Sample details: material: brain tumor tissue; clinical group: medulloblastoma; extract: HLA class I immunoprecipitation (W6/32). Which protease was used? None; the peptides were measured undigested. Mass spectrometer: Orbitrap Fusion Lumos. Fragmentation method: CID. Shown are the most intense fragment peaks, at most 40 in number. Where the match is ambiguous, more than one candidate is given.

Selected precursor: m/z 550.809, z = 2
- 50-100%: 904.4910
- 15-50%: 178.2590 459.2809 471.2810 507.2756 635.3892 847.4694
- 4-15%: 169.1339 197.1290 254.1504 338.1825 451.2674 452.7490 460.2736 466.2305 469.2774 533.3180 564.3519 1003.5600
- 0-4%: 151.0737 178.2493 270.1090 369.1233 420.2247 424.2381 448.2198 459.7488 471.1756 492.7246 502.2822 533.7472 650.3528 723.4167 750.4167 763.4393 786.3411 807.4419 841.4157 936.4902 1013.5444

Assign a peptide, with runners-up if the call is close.
PVGPDAILRY, probability 99%

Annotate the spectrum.
904.49 y8, 635.39 y5, 847.47 y7, 460.27 b9++, 169.13 a2, 466.23 b5, 197.13 b2, 451.27 y3, 564.35 y4, 1003.56 y9, 254.15 b3, 452.75 y8++, 338.18 y2, 650.35 b7, 424.24 y7++, 502.28 y9++, 763.44 b8, 750.42 y6, 270.11 int(GPD), 448.22 b5-H2O

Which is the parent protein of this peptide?
Large proline-rich protein BAG6 (BAG6, P46379), residues 930 to 939.

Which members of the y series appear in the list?
y2, y3, y4, y5, y6, y7, y8 and y9.

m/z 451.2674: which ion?
m/z 451.2674 represents y3, namely the last 3 residues (LRY), charge 1+.

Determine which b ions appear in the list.
b2, b3, b5, b7, b8 and b9.